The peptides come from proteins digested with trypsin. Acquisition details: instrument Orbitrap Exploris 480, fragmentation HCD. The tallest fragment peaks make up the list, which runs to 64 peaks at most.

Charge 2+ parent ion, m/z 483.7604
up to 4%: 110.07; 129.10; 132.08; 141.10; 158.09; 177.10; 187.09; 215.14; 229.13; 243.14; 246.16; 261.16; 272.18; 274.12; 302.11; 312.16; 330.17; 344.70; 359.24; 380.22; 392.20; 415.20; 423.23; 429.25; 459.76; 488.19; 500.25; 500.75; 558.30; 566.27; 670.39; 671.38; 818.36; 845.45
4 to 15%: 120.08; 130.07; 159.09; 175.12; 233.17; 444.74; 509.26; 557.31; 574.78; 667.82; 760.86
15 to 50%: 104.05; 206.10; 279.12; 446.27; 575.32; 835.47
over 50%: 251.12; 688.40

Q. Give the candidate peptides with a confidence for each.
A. MFLESLAR
Match confidence: 0.99
Runners-up: none found

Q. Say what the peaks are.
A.
104.05: imm. M
120.08: imm. F
158.09: y1-NH3
175.12: y1
215.14: int LE-CO
229.13: y2-NH3
233.17: int FL-CO
243.14: int LE
246.16: y2
251.12: a2
261.16: int FL
279.12: b2
312.16: int LES-H2O
330.17: int LES
344.70: y6²⁺
359.24: y3
392.20: b3
429.25: y4-NH3
446.27: y4
557.31: y5-H2O
575.32: y5
670.39: y6-H2O
671.38: y6-NH3
688.40: y6
835.47: y7

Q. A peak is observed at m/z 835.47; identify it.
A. Assignment for m/z 835.47: y7, i.e. the last 7 residues (FLESLAR), charge 1+.

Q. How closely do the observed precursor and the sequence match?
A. m/z calculated: 483.7575. Resulting error: +6.0 ppm.